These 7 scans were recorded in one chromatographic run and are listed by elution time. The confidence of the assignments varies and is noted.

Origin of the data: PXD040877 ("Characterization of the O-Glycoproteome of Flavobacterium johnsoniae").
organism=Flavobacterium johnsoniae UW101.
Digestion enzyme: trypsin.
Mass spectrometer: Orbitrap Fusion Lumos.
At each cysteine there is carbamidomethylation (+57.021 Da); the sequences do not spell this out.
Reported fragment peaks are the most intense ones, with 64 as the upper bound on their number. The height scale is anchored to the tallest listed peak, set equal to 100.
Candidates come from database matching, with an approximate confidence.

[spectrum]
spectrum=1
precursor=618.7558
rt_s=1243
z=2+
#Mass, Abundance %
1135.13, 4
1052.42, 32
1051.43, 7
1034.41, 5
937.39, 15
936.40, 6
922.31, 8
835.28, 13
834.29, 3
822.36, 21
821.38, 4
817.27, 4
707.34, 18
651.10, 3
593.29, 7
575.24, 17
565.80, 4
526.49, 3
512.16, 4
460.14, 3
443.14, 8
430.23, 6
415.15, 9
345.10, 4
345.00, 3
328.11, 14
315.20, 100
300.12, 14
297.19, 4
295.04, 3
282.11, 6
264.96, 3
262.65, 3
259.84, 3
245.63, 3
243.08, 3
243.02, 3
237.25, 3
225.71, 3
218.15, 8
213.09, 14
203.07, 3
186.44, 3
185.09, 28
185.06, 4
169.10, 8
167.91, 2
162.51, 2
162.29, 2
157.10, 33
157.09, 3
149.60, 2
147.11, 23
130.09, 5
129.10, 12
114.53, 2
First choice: SPDDN[Deamidated]NYDPAK [secure]
Modified residues: deamidation on N5; Protein: Uncharacterized protein (Fjoh_2059, A5FI83); Position in protein: 1157-1167; Protein's organism: Flavobacterium johnsoniae; Neutral mass: 1235.497 Da
Annotation: 315.20: y3 | 157.10: a2 | 1052.42: y9 | 185.09: b2 | 147.11: y1 | 822.36: y7 | 707.34: y6 | 575.24: y10++ | 937.39: y8 | 300.12: b3 | 213.09: int(PD) | 328.11: int(PDD) | 129.10: y1-H2O | 415.15: b4 | 218.15: y2 | 443.14: int(PDDN[Deamidated]) | 922.31: b8 | 169.10: int(PA) | 593.29: y5 | 282.11: b3-H2O | 430.23: y4 | 130.09: y1-NH3 | 1034.41: y9-H2O | 512.16: b5-H2O | 345.10: int(DN[Deamidated]N) | 297.19: y3-H2O

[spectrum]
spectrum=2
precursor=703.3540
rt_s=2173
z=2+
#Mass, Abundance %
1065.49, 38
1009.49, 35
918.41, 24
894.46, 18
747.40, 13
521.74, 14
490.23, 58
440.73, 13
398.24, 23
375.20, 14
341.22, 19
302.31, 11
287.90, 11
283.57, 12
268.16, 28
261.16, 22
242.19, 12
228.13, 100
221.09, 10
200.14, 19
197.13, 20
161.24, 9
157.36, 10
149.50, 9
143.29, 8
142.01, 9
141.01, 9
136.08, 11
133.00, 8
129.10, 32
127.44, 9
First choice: INIFEEAVN[Deamidated]NNK [probable]; else INIFEEAVNN[Deamidated]NK [outside chance]
Modified residues: deamidation on N9; Protein: Thioredoxin peroxidase (Fjoh_2117, A5FI28); Position in protein: 25-36; Protein's organism: Flavobacterium johnsoniae; Neutral mass: 1404.693 Da
Annotation (top candidate): 228.13: b2 | 490.23: y4 | 1065.49: y9 | 129.10: y1-H2O | 918.41: y8 | 261.16: y2 | 341.22: b3 | 200.14: a2 | 375.20: y3

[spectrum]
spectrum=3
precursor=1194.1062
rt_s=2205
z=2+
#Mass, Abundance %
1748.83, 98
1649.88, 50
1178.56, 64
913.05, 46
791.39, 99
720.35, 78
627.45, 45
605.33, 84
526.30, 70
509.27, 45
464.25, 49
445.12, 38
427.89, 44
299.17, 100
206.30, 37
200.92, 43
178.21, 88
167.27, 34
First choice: LGQLNLPTSGDITTGQAN[Deamidated]SSNVAK [probable]
Modified residues: deamidation on N18; Protein: Periplasmic beta-glucosidase (Fjoh_3521, A5FE32); Position in protein: 49-72; Protein's organism: Flavobacterium johnsoniae; Neutral mass: 2386.198 Da
Annotation: 299.17: b3 | 791.39: y8 | 1748.83: y18 | 605.33: y6 | 720.35: y7 | 526.30: b5 | 509.27: b5-NH3

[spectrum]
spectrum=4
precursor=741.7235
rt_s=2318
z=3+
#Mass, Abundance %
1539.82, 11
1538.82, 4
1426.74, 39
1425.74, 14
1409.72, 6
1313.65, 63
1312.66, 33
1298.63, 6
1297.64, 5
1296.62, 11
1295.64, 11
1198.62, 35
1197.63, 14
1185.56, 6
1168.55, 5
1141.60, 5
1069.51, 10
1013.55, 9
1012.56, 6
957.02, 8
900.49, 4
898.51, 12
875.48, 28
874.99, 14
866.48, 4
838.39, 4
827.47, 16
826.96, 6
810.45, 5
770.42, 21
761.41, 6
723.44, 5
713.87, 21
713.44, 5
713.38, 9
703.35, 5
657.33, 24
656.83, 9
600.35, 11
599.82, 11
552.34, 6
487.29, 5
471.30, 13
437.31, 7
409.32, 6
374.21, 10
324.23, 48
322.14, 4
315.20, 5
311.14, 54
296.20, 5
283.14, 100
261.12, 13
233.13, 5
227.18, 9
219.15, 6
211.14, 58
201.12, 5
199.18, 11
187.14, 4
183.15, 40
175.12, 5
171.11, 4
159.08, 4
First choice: FYYPIIIDGQN[Deamidated]ANIERPAK [favoured]; else FYYPIIIDGQ[Deamidated]NANIERPAK [outside chance]
Protein: Hypothetical lipoprotein (Fjoh_4673, A5FAT9); Position in protein: 187-205; Protein's organism: Flavobacterium johnsoniae; Neutral mass: 2222.149 Da
Annotation (top candidate): 283.14: a2 | 1313.65: y12 | 211.14: int(PI) | 311.14: b2 | 324.23: int(PII) | 183.15: int(PI-CO) | 1426.74: y13 | 1198.62: y11 | 875.48: y16++ | 657.33: y12++ | 770.42: y14++ | 713.87: y13++ | 827.47: y7 | 471.30: y4 | 261.12: int(YP) | 898.51: y8 | 199.18: int(II-CO) | 599.82: y11++ | 1296.62: y12-NH3 | 600.35: y5 | 1539.82: y14 | 1295.64: y12-H2O | 374.21: int(YPI) | 227.18: int(II) | 1013.55: y9 | 957.02: y17++ | 437.31: int(PIII) | 1409.72: y13-NH3 | 552.34: int(PIIID) | 826.96: y15++ | 761.41: y14-H2O++ | 315.20: y3 | 487.29: int(YPII) | 810.45: y7-NH3 | 201.12: y2-NH3 | 713.44: y6 | 233.13: int(YP-CO) | 1141.60: y10 | 866.48: y16-H2O++

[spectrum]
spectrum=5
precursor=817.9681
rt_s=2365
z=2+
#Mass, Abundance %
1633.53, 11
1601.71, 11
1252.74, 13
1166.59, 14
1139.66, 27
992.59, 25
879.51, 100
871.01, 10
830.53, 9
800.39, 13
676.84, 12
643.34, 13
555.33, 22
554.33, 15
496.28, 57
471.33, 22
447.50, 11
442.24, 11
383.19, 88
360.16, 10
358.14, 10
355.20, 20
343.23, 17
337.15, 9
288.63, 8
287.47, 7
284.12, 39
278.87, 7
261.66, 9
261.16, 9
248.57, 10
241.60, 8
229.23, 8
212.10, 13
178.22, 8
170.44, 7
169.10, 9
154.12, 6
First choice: [Delta:H(2)C(2)]-AGEVLFIPAGVIHSAK [uncertain]
Neutral mass: 1633.922 Da
Annotation: 879.51: y9 | 383.19: b4 | 496.28: b5 | 284.12: b3 | 1139.66: y11 | 992.59: y10 | 355.20: a4 | 1252.74: y12 | 643.34: b6 | 442.24: y4 | 261.16: int(LF) | 169.10: int(PA)

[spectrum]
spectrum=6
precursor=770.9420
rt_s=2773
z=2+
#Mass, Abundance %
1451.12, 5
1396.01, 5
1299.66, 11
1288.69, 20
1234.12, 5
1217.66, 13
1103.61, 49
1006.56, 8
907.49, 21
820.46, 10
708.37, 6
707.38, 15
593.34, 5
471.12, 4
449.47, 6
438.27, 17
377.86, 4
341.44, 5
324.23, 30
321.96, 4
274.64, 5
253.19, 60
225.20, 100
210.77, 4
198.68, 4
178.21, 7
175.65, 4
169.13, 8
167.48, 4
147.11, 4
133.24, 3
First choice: [Delta:H(2)C(2)]-LLANPVSINTTMIK [probable]
Modified residues: an acetaldehyde adduct on the N-terminus; Protein: Uncharacterized protein (Fjoh_3246, A5FEV3); Position in protein: 1033-1046; Protein's organism: Flavobacterium johnsoniae; Neutral mass: 1539.869 Da
Annotation: 225.20: a2 | 253.19: b2 | 1103.61: y10 | 324.23: b3 | 907.49: y8 | 1288.69: y12 | 438.27: b4 | 707.38: y6 | 1217.66: y11 | 820.46: y7 | 1006.56: y9 | 593.34: y5 | 147.11: y1

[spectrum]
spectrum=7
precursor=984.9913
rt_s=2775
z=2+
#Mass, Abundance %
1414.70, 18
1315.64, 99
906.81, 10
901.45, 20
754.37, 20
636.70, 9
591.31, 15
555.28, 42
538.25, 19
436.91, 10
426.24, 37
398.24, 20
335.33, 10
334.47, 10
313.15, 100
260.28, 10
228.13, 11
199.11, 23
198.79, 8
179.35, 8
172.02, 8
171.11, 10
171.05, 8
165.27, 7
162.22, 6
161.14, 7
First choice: [Delta:H(2)C(2)]-TANLEVPVSMFYSSNGVK [outside chance]
Neutral mass: 1967.968 Da
Annotation: 313.15: b3 | 1315.64: y12 | 555.28: b5 | 426.24: b4 | 199.11: b2 | 901.45: y8 | 754.37: y7 | 398.24: a4 | 538.25: b5-NH3 | 1414.70: y13 | 591.31: y6 | 228.13: int(NL) | 171.11: a2